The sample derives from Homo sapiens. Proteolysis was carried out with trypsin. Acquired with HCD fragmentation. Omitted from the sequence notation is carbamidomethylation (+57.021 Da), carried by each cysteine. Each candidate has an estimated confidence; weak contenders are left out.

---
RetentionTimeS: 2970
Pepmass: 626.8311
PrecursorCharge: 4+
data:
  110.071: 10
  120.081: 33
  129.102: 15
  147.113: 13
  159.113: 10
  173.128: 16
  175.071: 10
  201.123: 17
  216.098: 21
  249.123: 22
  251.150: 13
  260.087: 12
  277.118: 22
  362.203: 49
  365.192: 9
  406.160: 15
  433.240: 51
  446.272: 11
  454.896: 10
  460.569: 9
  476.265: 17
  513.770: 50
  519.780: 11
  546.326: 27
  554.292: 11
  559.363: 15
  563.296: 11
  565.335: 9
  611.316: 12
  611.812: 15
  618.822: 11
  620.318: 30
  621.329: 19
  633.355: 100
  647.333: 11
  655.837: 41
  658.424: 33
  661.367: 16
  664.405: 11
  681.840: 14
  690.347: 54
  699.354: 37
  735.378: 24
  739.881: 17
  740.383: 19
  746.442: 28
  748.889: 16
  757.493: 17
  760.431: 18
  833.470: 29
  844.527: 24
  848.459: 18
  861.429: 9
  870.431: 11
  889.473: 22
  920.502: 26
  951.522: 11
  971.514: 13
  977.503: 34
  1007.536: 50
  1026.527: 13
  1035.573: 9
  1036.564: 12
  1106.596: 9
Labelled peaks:
ion	m/z
y1	147.113
y3	362.203
y4	433.240
y5	546.326
y6	633.355
y7	746.442
y8	833.470
y9	920.502
y10	1007.536
y11	1106.596
b9	951.522
b9++	476.265
b10++	519.780
b11++	563.296
b12++	620.318
b13++	655.837
b14++	699.354
b15++	748.889
y1-H2O	129.102
b11-H2O++	554.292
b12-H2O++	611.316
b12-NH3++	611.812
b14-H2O++	690.347
b15-H2O++	739.881
b18-H2O++	870.431
SL-CO internal	173.128
SS internal	175.071
SL internal	201.123
SQ internal	216.098
LH internal	251.150
H immonium	110.071
b15-H2O++ 13C	740.383
Call: KLHLGSSLDSSNASVSSSLSLASQK selected as M+1
Match confidence: 90%
PTMs: none; Cleavages seen: 15 of 24; Source protein: Calcium/calmodulin-dependent protein kinase type 1D (CAMK1D, Q8IU85); Position in protein: 321-345; Protein's organism: Homo sapiens; Precursor neutral mass: 2503.295 Da (M+1 peak); Stretches of unproven order: K1-D9, S23-Q24